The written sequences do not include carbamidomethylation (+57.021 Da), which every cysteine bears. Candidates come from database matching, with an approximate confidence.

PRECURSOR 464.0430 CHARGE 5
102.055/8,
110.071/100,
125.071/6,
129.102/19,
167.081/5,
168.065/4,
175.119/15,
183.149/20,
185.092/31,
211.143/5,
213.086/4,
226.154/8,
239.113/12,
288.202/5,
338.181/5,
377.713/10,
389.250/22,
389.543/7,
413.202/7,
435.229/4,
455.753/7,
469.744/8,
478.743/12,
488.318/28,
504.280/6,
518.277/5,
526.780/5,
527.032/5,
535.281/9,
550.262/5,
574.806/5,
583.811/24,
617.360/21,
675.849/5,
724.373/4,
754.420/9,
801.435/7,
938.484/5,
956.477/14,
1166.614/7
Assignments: 175.119 = y1 | 288.202 = y2 | 389.250 = y3 | 488.318 = y4 | 617.360 = y5 | 754.420 = y6 | 377.713 = y6++ | 435.229 = y7++ | 956.477 = y8 | 478.743 = y8++ | 535.281 = y9++ | 1166.614 = y10 | 583.811 = y10++ | 389.543 = y10+++ | 213.086 = b2 | 724.373 = b13++ | 574.806 = y10-H2O++ | 185.092 = a2 | 183.149 = internal PI-CO | 211.143 = internal PI | 226.154 = internal PK | 239.113 = internal TH | 338.181 = internal THV | 413.202 = internal PISD | 550.262 = internal PISDH | 102.055 = imm. E | 110.071 = imm. H
Top candidate: DPPKTHVTHHPISDHEVTLR - 99%
PTMs: none; Elemental formula: C101H158N32O31; Matched intensity: 82%; Backbone bonds with an ion: 11 of 19; Residues the ladder does not order: D1-P2, P3-H10

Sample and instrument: The sample material stems from Homo sapiens. Recorded for this sample: strain: EBV-transformed B-lymphoblastoid cell line; material: cells; medium: RPMI with 10% fetal calf serum; extract: HLA-DQ bound peptides, anti-DQ affinity purification and acid elution; method: nano-LC C18, Q Exactive data-dependent acquisition, positive mode. Fragment ions were generated by HCD.